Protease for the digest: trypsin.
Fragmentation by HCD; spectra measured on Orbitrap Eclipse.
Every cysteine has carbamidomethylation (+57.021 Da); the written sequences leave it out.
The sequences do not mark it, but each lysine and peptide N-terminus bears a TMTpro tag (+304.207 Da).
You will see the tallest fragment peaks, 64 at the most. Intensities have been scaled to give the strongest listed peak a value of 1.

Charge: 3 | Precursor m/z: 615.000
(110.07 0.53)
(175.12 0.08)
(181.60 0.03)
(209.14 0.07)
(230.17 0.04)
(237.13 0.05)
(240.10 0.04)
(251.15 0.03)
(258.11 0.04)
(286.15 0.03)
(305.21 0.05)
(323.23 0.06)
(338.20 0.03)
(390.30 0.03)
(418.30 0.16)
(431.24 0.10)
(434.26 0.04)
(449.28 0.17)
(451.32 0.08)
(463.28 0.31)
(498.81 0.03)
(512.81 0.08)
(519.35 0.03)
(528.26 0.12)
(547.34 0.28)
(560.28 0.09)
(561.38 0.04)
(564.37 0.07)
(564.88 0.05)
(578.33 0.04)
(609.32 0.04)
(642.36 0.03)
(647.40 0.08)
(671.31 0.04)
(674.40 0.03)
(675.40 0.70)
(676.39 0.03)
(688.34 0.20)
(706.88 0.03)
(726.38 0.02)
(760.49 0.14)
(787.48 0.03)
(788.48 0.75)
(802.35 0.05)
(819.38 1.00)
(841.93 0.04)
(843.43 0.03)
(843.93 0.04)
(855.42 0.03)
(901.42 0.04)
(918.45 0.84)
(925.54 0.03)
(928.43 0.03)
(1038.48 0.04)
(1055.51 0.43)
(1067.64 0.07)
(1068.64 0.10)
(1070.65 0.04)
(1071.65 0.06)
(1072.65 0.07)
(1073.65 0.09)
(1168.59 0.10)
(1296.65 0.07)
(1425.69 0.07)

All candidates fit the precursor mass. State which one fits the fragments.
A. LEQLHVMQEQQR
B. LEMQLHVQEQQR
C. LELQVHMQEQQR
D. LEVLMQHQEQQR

Option A: LEQLHVMQEQQR. Tally of matched b and y ions: 21 for A, 11 for B, 16 for C and 11 for D.

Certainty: 99%
Assignments: y1 = 175.12; y3 = 431.24; y4 = 560.28; y5 = 688.34; y6 = 819.38; y7 = 918.45; y8 = 1055.51; y8^2 = 528.26; y9 = 1168.59; y10 = 1296.65; y11 = 1425.69; b1 = 418.30; b2 = 547.34; b3 = 675.40; b4 = 788.48; b5 = 925.54; b5^2 = 463.28; b6^2 = 512.81; b7^2 = 578.33; b8^2 = 642.36; b9^2 = 706.88; y2-NH3 = 286.15; y5-NH3 = 671.31; y6-NH3 = 802.35; y7-NH3 = 901.42; y8-NH3 = 1038.48; a1 = 390.30; a2 = 519.35; a3 = 647.40; a4 = 760.49; parent-NH3^3 = 609.32; int. HV-CO = 209.14; int. HV = 237.13; int. EQ-H2O = 240.10; int. LH = 251.15; int. EQ = 258.11; imm(H) = 110.07; whole tag = 305.21